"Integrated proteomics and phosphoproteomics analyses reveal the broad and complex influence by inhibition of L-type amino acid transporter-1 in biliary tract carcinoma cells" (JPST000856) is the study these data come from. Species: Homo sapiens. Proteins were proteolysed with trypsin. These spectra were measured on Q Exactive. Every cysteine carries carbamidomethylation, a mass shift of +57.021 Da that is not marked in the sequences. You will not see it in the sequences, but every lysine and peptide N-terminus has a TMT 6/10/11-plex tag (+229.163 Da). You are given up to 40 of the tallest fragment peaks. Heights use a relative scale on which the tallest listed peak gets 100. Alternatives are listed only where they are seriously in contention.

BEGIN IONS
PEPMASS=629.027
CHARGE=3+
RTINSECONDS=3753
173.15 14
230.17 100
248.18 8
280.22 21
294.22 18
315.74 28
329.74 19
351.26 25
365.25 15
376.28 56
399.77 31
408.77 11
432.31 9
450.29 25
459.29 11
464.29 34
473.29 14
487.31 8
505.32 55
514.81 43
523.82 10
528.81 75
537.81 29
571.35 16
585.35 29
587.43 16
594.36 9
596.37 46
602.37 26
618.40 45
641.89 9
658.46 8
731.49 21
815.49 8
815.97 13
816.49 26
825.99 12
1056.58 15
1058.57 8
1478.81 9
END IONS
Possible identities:
1. KAAS[Phospho]EELLEK: confident
Molecular formula: C72[13C]12H145N15[15N]3O27P
Theoretical neutral mass: 1884.0578 Da
Cleavages seen: 7 of 9
Protein: FYVE, RhoGEF and PH domain-containing protein 6 (FGD6, Q6ZV73)
Residues: 512-521
Stretches of unproven order: S4-E6
Peak identities: intact tag (230.17), b6-H3PO4++ (528.81), y1+ (376.28), y2+ (505.32), prec-H3PO4+++ (596.37), y3+ (618.40), b5-H3PO4++ (464.29), b4-H3PO4++ (399.77), b7-H3PO4++ (585.35), y4+ (731.49), b2++ (329.74), b1++ (294.22), b1+ (587.43), b3++ (365.25), b8-H3PO4++ (641.89), b2+ (658.46), y2-H2O+ (487.31)